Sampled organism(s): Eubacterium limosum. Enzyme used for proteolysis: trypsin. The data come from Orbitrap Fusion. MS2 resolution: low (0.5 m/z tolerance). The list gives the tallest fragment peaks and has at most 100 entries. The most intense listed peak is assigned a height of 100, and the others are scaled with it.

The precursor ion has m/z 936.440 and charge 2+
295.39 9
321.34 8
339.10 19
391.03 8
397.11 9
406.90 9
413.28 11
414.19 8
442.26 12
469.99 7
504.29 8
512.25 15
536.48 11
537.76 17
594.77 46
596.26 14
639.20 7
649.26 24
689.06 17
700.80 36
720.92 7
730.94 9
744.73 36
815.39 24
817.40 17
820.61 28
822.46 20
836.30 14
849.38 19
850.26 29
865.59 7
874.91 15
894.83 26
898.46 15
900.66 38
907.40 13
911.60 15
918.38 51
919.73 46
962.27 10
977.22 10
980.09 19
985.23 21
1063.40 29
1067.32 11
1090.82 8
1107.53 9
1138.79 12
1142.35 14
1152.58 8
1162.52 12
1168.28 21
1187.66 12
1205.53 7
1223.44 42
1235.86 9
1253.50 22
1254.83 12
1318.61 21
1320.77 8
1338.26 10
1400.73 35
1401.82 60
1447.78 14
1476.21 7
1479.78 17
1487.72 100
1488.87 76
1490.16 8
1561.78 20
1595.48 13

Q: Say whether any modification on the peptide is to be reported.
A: Yes: carbamidomethylation on C8.

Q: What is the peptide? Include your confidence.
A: EVGVSFDC[Carbamidomethyl]EEALEIFK - 0.99

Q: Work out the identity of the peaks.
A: 1487.72 is y12; 1488.87 is y12 M+1; 1223.44 is b11; 700.80 is y11++; 744.73 is y12++; 1400.73 is y11; 649.26 is y5; 1253.50 is y10; 1318.61 is b12-H2O; 822.46 is y14++; 849.38 is y7; 1138.79 is y9; 536.48 is y4; 1152.58 is b10; 1205.53 is b11-H2O

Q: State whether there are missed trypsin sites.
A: No.

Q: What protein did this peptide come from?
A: Proline betaine:corrinoid methyltransferase (mtpB, P0DX09), residues 30 to 45; it is shared, with other genes numbering 1.

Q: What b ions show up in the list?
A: b10 and b11.